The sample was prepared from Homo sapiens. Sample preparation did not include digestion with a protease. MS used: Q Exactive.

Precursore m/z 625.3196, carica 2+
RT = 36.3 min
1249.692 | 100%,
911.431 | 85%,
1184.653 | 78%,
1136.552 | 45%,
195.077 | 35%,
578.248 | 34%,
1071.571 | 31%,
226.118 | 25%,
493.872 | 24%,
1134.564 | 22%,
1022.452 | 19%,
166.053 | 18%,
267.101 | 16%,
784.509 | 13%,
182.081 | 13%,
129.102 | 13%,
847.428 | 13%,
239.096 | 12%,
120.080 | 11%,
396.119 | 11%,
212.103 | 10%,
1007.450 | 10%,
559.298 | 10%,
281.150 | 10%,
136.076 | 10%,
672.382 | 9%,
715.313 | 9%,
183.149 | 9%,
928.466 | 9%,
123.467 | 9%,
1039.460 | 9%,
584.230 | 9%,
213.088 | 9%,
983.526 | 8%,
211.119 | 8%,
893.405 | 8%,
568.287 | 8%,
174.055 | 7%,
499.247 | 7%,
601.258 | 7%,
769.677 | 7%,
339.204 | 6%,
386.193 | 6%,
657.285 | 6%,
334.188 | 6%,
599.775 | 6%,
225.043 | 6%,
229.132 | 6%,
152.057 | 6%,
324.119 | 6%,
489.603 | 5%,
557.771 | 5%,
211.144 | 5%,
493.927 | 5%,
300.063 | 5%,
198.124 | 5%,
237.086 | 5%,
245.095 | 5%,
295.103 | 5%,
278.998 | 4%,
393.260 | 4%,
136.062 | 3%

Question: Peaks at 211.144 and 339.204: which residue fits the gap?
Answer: gap=128.060; residue=glutamine (Q); residue mass=128.059

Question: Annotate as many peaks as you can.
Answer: 166.053 [y1], 183.149 [a2], 211.144 [b2], 267.101 [y2], 334.188 [PVH internal], 339.204 [b3], 559.298 [PQPVH internal], 578.248 [y5], 672.382 [b6], 715.313 [y6], 847.428 [y8-CH4SO], 893.405 [y8-H2O], 911.431 [y8], 983.526 [b9], 1022.452 [y9-NH3], 1136.552 [y10]

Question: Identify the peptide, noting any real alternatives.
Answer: LPQPVHPDVTM[+15.9949], 99%